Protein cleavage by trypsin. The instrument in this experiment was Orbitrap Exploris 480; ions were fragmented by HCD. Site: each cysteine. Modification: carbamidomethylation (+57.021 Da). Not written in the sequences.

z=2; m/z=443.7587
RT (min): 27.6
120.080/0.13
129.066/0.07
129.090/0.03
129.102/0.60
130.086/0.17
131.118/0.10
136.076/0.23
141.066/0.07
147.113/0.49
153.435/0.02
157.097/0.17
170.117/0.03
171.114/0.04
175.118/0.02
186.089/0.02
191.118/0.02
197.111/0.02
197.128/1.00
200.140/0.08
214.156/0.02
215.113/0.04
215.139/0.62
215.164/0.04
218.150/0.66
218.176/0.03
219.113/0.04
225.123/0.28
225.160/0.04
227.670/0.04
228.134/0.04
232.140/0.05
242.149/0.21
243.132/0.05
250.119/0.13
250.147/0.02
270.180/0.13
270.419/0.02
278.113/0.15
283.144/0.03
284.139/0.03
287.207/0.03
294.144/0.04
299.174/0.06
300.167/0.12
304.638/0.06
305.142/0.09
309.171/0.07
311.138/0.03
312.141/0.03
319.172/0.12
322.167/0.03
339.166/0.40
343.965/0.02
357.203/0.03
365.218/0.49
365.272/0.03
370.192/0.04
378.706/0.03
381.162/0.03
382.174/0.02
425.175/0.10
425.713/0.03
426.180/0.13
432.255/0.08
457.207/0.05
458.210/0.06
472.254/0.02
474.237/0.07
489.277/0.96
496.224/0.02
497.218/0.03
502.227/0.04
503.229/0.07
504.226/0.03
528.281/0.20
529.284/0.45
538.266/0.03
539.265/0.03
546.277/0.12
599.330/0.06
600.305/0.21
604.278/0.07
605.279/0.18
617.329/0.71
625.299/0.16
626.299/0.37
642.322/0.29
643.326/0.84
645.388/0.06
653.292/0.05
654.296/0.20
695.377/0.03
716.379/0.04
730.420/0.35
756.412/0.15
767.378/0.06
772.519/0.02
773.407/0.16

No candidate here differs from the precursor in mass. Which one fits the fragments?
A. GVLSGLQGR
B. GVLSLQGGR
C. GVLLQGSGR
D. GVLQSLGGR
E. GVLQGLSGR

E, i.e. GVLQGLSGR.

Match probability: 99%
Peak labels: y5 (489.277), y6 (617.329), a2 (129.102), y7 (730.420), y6-NH3 (600.305), b2 (157.097), b3 (270.180), y3 (319.172), y6-H2O++ (300.167), y4 (432.255), y6++ (309.171), y6-H2O (599.330), y2 (232.140), y2-NH3 (215.113), b8-NH3 (695.377), y7-NH3++ (357.203), y5-NH3 (472.254), y1 (175.118)